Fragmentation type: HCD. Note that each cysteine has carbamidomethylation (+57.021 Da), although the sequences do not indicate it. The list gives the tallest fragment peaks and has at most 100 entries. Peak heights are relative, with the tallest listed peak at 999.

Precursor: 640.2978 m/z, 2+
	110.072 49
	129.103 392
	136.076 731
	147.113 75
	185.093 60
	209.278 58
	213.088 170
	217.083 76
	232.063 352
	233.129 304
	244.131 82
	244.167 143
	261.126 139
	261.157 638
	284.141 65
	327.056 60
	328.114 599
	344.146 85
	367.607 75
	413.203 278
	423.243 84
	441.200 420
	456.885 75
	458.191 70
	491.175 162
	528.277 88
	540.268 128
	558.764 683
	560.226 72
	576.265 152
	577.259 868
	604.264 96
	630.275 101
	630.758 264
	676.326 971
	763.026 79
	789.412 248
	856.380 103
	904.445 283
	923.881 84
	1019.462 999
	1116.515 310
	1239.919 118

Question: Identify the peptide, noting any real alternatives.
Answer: YPDDIVSNDNK (prob. 0.99)

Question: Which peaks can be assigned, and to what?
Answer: 129.10 = y1-H2O | 136.08 = Y immonium | 147.11 = y1 | 185.09 = int(PD-CO) | 213.09 = int(PD) | 233.13 = a2 | 244.13 = y2-NH3 | 261.13 = b2 | 261.16 = y2 | 328.11 = int(PDD) | 344.15 = int(DDI) | 441.20 = int(PDDI) | 491.18 = b4 | 540.27 = int(PDDIV) | 558.76 = y10²⁺ | 560.23 = y5-NH3 | 576.27 = a5 | 577.26 = y5 | 604.26 = b5 | 676.33 = y6 | 789.41 = y7 | 904.45 = y8 | 1019.46 = y9 | 1116.52 = y10